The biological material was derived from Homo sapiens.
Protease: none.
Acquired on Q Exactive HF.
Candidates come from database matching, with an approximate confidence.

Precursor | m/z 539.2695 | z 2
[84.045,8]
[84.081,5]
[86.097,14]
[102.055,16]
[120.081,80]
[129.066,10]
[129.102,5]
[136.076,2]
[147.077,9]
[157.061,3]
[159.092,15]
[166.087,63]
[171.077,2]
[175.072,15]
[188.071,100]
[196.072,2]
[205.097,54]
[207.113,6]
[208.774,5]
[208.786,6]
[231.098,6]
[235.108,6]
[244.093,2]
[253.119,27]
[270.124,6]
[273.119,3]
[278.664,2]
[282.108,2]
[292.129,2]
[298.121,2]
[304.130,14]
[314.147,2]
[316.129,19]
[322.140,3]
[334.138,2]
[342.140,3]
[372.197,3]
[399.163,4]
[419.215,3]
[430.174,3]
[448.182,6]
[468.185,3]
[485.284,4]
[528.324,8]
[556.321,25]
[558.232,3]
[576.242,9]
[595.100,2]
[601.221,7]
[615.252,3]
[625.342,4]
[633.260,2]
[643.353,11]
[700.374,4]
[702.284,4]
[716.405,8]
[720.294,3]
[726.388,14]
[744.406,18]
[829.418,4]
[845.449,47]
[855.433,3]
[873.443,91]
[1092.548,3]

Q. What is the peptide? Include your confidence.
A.
- SRQLASTEW	0.99

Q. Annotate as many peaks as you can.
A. 205.10: y1+ | 334.14: y2+ | 372.20: b3+ | 485.28: b4+ | 556.32: b5+ | 278.66: b5++ | 643.35: b6+ | 744.41: b7+ | 873.44: b8+ | 316.13: y2-H2O+ | 625.34: b6-H2O+ | 726.39: b7-H2O+ | 855.43: b8-H2O+ | 528.32: a5+ | 716.41: a7+ | 845.45: a8+ | 84.05: E-H2O immonium | 86.10: L/I immonium | 102.06: E immonium | 159.09: W immonium

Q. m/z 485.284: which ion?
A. The m/z 485.284 peak is b4+, meaning the first 4 residues (SRQL), charge 1+.

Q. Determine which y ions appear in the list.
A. y1 and y2.